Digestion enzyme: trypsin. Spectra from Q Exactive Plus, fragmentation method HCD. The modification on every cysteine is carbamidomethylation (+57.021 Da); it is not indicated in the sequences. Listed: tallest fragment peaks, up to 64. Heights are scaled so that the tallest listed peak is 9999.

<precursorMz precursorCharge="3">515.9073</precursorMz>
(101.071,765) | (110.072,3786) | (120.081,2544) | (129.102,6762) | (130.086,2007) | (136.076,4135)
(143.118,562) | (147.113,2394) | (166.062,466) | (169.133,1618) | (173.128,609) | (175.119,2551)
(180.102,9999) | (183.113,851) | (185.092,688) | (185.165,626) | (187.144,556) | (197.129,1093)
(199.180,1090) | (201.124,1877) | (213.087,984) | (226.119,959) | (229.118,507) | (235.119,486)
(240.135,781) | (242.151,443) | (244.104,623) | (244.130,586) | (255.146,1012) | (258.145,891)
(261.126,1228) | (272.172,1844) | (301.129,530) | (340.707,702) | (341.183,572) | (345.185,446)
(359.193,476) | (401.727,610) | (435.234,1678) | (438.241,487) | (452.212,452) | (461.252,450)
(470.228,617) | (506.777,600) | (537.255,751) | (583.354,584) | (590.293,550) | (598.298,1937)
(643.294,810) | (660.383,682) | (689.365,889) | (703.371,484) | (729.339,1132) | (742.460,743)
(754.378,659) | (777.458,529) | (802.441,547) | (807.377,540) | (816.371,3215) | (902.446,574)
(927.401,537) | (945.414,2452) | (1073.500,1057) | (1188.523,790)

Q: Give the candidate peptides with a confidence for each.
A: LM(+15.99)PDKESMYYPR
Match probability: 0.99

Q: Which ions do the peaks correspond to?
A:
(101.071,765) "?" | (110.072,3786) "?" | (120.081,2544) "?" | (129.102,6762) "?" | (130.086,2007) "?" | (136.076,4135) "immonium Y"
(143.118,562) "?" | (147.113,2394) "?" | (166.062,466) "?" | (169.133,1618) "?" | (173.128,609) "?" | (175.119,2551) "y1+"
(180.102,9999) "?" | (183.113,851) "?" | (185.092,688) "?" | (185.165,626) "?" | (187.144,556) "?" | (197.129,1093) "b2-CH4SO+"
(199.180,1090) "?" | (201.124,1877) "?" | (213.087,984) "?" | (226.119,959) "?" | (229.118,507) "?" | (235.119,486) "?"
(240.135,781) "?" | (242.151,443) "?" | (244.104,623) "?" | (244.130,586) "?" | (255.146,1012) "y2-NH3+" | (258.145,891) "?"
(261.126,1228) "b2+" | (272.172,1844) "y2+" | (301.129,530) "?" | (340.707,702) "?" | (341.183,572) "internal PDK" | (345.185,446) "?"
(359.193,476) "?" | (401.727,610) "?" | (435.234,1678) "y3+" | (438.241,487) "?" | (452.212,452) "?" | (461.252,450) "?"
(470.228,617) "internal PDKE" | (506.777,600) "?" | (537.255,751) "y8++" | (583.354,584) "?" | (590.293,550) "?" | (598.298,1937) "y4+"
(643.294,810) "y10++" | (660.383,682) "?" | (689.365,889) "?" | (703.371,484) "?" | (729.339,1132) "y5+" | (742.460,743) "?"
(754.378,659) "?" | (777.458,529) "?" | (802.441,547) "?" | (807.377,540) "?" | (816.371,3215) "y6+" | (902.446,574) "?"
(927.401,537) "y7-H2O+" | (945.414,2452) "y7+" | (1073.500,1057) "y8+" | (1188.523,790) "?"

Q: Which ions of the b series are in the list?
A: b2.

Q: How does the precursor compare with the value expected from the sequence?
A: The theoretical m/z is 515.9074, which gives an error of -0.2 ppm.